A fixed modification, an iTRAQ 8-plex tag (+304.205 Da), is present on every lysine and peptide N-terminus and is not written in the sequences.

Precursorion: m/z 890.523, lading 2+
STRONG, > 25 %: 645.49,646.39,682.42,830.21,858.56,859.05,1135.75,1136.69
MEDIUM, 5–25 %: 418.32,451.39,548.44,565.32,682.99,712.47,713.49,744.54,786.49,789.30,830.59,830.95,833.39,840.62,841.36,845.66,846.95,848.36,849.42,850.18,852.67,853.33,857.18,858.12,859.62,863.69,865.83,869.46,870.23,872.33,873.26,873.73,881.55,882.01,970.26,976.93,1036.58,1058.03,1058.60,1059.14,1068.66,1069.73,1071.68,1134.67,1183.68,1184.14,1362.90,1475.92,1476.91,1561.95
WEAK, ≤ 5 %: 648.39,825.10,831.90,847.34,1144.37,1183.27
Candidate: LFM(+15.99)PNLVPPK
Match probability: 99%
Molecular formula: C70[13C]14H138N18[15N]2O19S; Monoisotopic mass: 1779.0578 Da; Share of listed intensity explained: 41%; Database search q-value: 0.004; Organism: Rattus norvegicus; Neutral mass: 1779.031 Da; Order taken from the database: P4-L6
Peak annotations: 418.32 (b1+); 451.39 (y1+); 548.44 (y2+); 565.32 (b2+); 645.49 (y3+); 646.39 (y3+ isotope); 712.47 (b3+); 713.49 (b3+ isotope); 744.54 (y4+); 840.62 (y5-NH3+); 881.55 (precursor-H2O++); 1036.58 (b6+); 1068.66 (y7+); 1069.73 (y7+ isotope); 1135.75 (b7+); 1136.69 (b7+ isotope); 1362.90 (y9+)

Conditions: The sample comes from Rattus norvegicus. Recorded for this sample: strain: Sprague Dawley; material: primary neonatal cardiomyocytes; treatment: anti-Flag immunoprecipitation; medium: DMEM/F12 with 10% fetal bovine serum; mixed conditions: 3 Flag-MEF2A transfected and 3 non-transfected control IPs. The digestion used trypsin. The instrument in this experiment was Orbitrap Fusion; ions were fragmented by CID. Fragment masses are of low resolution, good to about 0.5 m/z.